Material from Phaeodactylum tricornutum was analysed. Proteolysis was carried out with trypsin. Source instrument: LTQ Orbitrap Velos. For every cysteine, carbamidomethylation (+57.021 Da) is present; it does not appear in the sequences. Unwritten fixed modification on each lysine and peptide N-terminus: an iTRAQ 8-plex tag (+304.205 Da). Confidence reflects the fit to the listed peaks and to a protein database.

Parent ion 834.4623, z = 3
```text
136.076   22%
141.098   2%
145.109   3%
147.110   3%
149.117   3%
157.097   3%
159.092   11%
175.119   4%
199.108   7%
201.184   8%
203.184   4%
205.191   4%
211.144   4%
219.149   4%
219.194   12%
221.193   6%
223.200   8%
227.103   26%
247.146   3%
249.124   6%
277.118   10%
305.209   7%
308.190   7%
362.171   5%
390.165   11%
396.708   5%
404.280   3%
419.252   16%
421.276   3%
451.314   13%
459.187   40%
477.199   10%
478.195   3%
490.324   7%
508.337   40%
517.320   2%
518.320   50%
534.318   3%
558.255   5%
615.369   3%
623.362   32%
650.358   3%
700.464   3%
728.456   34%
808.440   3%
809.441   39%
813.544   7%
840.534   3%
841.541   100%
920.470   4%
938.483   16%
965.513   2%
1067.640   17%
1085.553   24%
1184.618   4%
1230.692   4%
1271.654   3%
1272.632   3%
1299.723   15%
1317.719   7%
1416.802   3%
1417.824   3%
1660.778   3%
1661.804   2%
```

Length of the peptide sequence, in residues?
A total of 16 residues.

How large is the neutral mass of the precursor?
The expression (m/z − 1.00728) × 3 evaluates to 2500.365 Da.

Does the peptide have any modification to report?
None.

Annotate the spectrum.
y1 +K = 451.31 | y2 +G = 508.34 | y3 +D = 623.36 | y4 +W = 809.44 | y5 +E = 938.48 | y6 +F = 1085.55 | y7 +V = 1184.62 | y8 +S = 1271.65 | b1 +N = 419.25 | b2 +V = 518.32 | b3 +P = 615.37 | b4 +I = 728.46 | b5 +L = 841.54 | b7 +PE = 1067.64 | b8 +Y = 1230.69 | b9 +S = 1317.72 | b10 +V = 1416.80 | y4-NH3^2+ = 396.71 | y5-H2O = 920.47 | b9-H2O = 1299.72 | a2 = 490.32 | a4 = 700.46 | a5 = 813.54 | PE-CO internal = 199.11 | PI internal = 211.14 | PE internal = 227.10 | FE-CO internal = 249.12 | FE internal = 277.12 | PEY internal = 390.17 | PILP internal = 421.28 | imm. Y = 136.08 | imm. W = 159.09 | tag ion = 305.21

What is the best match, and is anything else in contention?
NVPILPEYSVFEWDGK (prob. 90%)

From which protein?
Phosphoglycerate mutase (PHATRDRAFT_43298, B7FRS7), residues 119 to 134.

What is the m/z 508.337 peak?
That peak, m/z 508.337, is y2: the last 2 residues (GK), charge 1+.